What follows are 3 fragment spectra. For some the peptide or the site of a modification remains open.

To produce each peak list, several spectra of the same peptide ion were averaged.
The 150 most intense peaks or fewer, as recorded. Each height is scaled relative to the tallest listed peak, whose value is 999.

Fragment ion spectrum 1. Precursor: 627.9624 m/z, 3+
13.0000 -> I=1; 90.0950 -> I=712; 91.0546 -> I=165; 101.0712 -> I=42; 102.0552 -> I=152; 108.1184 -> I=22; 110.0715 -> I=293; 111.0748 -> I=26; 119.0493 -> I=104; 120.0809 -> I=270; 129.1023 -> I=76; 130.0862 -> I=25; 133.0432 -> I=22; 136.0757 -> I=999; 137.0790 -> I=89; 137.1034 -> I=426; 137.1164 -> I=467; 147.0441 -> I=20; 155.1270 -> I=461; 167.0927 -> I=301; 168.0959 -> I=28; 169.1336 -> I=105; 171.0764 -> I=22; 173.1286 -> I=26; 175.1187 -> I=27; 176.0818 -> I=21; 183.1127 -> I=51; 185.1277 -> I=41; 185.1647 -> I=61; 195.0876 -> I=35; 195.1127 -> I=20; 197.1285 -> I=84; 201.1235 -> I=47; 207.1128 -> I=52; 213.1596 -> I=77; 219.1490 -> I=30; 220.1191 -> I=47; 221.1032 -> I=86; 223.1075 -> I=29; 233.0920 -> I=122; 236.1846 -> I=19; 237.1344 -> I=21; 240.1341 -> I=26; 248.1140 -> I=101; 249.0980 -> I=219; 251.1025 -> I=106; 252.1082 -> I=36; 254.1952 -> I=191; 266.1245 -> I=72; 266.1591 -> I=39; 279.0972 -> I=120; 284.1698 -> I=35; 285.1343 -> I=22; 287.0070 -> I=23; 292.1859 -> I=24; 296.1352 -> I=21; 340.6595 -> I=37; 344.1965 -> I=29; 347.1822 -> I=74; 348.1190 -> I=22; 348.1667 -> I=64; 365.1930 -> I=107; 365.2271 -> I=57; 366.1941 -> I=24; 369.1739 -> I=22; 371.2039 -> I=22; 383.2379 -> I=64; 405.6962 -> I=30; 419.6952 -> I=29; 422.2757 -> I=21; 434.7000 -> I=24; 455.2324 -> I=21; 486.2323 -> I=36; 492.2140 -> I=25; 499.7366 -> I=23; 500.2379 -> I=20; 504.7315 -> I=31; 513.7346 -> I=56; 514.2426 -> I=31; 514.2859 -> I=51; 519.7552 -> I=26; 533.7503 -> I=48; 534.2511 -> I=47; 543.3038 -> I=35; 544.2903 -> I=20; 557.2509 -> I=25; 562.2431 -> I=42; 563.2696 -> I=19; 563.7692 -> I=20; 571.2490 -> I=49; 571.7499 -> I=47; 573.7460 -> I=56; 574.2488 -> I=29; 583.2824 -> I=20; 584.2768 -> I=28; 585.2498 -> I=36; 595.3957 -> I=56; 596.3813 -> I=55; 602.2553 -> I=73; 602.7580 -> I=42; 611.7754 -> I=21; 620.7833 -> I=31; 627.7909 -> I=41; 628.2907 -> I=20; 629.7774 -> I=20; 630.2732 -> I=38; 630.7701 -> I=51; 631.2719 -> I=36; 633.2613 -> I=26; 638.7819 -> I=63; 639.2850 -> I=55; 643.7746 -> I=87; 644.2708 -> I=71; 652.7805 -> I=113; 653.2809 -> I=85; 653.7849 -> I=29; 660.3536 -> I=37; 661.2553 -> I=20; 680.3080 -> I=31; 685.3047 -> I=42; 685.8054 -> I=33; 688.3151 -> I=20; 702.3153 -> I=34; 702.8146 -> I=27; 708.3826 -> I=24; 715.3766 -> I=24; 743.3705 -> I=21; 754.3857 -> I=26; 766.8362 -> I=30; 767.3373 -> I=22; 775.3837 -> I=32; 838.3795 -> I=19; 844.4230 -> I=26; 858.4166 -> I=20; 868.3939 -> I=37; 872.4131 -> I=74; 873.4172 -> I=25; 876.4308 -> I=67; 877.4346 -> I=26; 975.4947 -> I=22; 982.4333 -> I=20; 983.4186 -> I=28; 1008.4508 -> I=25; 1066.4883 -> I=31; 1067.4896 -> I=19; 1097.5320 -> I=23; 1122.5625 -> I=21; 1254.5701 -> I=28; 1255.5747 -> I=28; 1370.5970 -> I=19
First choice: YDSTH[+57.0215]GR[+57.0215]FDGTVE[+57.0215]VK
Confidence in the match: uncertain, 45%
Next best: YDSTH[+57.0215]GR[+57.0215]FD[+57.0215]GTVEVK [outside chance, 25%]; YDSTHGR[+57.0215]FD[+57.0215]GTVE[+57.0215]VK [outside chance, 15%]
The doubt is over which residue is modified.
Ions assigned, taking the likeliest candidate: y4^2 (266.1591), y11^2 (708.3826), b2 (279.0972), b5 (661.2553), b14^2 (868.3939), y1-H2O (129.1023), y1-NH3 (130.0862), y4-NH3 (514.2859), b3-H2O (348.1190), a2 (251.1025), a5 (633.2613), imm(H) (110.0715), imm(F) (120.0809), imm(Y) (136.0757), imm(H) 13C (111.0748), imm(Y) 13C (137.0790), a2 13C (252.1082)

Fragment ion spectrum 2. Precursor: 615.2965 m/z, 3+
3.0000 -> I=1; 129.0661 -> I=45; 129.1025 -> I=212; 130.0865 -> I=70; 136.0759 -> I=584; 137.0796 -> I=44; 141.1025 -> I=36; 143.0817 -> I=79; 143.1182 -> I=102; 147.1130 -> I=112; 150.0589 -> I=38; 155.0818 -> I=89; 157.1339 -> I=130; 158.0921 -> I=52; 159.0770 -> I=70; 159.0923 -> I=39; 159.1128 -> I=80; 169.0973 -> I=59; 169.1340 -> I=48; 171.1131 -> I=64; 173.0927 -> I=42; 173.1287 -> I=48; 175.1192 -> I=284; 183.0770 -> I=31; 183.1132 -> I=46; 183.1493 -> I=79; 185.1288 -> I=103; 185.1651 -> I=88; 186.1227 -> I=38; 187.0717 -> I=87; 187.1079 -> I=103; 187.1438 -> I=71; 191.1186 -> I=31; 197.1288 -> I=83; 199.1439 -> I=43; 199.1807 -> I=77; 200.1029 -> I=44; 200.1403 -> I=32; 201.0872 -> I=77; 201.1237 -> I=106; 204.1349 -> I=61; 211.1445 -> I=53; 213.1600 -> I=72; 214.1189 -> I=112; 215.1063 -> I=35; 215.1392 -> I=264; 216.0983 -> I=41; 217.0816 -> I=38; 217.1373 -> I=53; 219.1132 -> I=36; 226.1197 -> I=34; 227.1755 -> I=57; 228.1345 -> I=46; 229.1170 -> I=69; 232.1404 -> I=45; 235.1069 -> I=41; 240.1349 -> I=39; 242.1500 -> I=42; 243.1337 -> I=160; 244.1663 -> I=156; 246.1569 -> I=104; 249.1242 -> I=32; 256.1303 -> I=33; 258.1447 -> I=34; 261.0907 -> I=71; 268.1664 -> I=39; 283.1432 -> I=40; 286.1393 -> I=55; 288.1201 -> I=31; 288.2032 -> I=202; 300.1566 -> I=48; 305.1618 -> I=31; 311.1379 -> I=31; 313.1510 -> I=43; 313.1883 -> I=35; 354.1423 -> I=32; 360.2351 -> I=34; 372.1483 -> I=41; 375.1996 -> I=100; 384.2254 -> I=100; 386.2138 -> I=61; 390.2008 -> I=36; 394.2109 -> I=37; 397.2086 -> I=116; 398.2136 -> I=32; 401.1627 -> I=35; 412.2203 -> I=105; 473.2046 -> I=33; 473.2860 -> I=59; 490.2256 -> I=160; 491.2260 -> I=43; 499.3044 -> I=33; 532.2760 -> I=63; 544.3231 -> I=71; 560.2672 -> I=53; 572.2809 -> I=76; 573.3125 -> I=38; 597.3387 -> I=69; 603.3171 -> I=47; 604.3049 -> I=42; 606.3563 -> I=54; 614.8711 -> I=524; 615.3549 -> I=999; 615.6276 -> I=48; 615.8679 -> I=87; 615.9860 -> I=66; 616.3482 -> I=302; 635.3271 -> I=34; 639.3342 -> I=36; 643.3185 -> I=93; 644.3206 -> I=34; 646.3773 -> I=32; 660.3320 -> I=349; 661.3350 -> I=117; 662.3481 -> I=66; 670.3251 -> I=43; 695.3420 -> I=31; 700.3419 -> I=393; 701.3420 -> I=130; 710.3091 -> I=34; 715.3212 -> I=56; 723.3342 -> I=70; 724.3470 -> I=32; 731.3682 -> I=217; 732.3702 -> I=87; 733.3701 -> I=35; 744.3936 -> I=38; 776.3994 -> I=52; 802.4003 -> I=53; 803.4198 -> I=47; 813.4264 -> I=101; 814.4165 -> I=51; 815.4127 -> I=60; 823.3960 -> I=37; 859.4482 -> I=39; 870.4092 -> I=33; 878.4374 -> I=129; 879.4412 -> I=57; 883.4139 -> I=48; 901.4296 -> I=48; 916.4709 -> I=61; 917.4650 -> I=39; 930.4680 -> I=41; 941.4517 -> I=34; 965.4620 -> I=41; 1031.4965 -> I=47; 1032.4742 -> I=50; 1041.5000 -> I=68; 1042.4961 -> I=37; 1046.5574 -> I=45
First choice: LEPGELYYF[+0.9840]AGIDEAR
Confidence in the match: secure, 99%
Modified residues: deamidation on F9
Cleavages seen: 11 of 15
Ions assigned: y1 (175.1192), y2 (246.1569), y3 (375.1996), y4 (490.2256), y6 (660.3320), y7 (731.3682), y12^2 (724.3470), b2 (243.1337), b4 (397.2086), b6 (639.3342), b7 (802.4003), b8 (965.4620), y1-NH3 (158.0921), y4-NH3 (473.2046), a2 (215.1392), int(AGI) (242.1500), int(GID) (286.1393), int(GEL) (300.1566), int(F[+0.9840]AGI) (390.2008), int(PGELY) (560.2672), int(PGELYY) (723.3342), imm(Y) (136.0759), imm(Y) 13C (137.0796), b4 13C (398.2136), y4 13C (491.2260), y6 13C (661.3350), y6 13C2 (662.3481), y7 13C (732.3702), y7 13C2 (733.3701)

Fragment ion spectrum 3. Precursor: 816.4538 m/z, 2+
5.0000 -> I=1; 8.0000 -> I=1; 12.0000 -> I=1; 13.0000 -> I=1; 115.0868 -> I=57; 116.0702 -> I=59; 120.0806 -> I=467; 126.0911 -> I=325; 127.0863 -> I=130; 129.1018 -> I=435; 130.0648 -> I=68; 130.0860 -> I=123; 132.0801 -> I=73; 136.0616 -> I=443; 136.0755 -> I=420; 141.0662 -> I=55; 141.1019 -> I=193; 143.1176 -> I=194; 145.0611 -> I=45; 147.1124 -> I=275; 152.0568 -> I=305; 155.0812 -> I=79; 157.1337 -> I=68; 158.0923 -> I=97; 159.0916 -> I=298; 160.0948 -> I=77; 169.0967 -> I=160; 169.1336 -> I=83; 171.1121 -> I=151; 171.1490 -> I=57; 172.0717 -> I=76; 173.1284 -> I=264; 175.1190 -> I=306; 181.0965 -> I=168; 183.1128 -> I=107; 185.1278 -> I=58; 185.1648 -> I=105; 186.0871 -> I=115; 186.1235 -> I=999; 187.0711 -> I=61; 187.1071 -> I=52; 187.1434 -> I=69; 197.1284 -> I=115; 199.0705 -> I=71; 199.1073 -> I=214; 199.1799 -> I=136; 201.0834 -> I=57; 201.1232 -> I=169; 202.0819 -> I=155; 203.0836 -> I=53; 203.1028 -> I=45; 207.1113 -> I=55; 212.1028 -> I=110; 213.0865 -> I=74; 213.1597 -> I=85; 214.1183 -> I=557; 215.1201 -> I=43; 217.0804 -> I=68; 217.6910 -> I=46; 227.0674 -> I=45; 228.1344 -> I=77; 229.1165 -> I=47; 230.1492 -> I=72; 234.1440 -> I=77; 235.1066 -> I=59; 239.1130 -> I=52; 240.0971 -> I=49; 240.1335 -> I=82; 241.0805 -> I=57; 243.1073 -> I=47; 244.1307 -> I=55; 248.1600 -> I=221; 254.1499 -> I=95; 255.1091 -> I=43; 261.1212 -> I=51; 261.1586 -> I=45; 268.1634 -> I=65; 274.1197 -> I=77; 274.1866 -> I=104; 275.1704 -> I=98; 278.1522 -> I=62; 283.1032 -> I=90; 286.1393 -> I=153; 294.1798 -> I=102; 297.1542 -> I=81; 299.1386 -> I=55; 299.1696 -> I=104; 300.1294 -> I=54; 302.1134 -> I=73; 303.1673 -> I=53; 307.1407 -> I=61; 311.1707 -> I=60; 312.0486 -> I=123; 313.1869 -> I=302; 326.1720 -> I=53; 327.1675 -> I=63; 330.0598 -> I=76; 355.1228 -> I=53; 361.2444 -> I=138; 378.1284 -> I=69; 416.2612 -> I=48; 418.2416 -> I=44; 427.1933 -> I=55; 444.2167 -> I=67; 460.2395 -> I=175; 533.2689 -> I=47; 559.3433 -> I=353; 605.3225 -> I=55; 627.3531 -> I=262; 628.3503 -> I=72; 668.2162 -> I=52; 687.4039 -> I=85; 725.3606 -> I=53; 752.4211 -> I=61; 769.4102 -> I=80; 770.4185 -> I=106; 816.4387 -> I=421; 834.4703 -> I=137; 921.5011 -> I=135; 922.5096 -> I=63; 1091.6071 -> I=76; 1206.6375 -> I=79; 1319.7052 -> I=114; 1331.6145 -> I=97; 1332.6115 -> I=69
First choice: NVVLDK[+42.0106]SFGAPTITK
Confidence in the match: secure, 99%
Modified residues: acetylation on K6
Cleavages seen: 11 of 14
Ions assigned: y1 (147.1124), y2 (248.1600), y3 (361.2444), y5 (559.3433), y7 (687.4039), y8 (834.4703), y9 (921.5011), y10 (1091.6071), y11 (1206.6375), b2 (214.1183), b3 (313.1869), y1-H2O (129.1018), y1-NH3 (130.0860), y2-H2O (230.1492), a2 (186.1235), int(GAPT) (327.1675), imm(F) (120.0806), imm(K(ac)-NH3) (126.0911), imm(K(ac)) (143.1176), b2 13C (215.1201), y9 13C (922.5096)

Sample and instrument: Taxonomy: Escherichia coli. The experiment used HCD for fragmentation.